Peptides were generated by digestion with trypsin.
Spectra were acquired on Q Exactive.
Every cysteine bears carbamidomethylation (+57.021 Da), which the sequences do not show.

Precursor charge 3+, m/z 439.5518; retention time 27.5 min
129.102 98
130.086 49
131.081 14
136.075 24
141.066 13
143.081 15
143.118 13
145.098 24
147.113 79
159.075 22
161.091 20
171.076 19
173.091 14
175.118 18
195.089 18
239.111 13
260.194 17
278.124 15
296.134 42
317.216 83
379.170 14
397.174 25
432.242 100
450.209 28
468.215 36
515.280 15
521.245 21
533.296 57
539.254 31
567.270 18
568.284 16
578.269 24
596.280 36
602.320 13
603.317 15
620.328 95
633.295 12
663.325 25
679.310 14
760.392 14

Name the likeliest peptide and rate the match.
TGHTAAGTSTN[Deamidated]GLK
Estimated confidence: confident

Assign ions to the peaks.
  129.102 y1-H2O+
  130.086 y1-NH3+
  131.081 a2+
  141.066 b2-H2O+
  143.081 int. AA
  145.098 int. TA-CO
  147.113 y1+
  159.075 b2+
  173.091 int. TA
  239.111 int. HT
  260.194 y2+
  278.124 b3-H2O+
  296.134 b3+
  317.216 y3+
  379.170 b4-H2O+
  397.174 b4+
  432.242 y4+
  450.209 b5-H2O+
  468.215 b5+
  515.280 y5-H2O+
  521.245 b6-H2O+
  533.296 y5+
  539.254 b6+
  568.284 a7+
  578.269 b7-H2O+
  596.280 b7+
  602.320 y6-H2O+
  620.328 y6+
  679.310 b8-H2O+
  760.392 y8-H2O+

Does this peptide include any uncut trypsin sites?
The peptide contains none.

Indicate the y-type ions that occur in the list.
y1, y2, y3, y4, y5 and y6.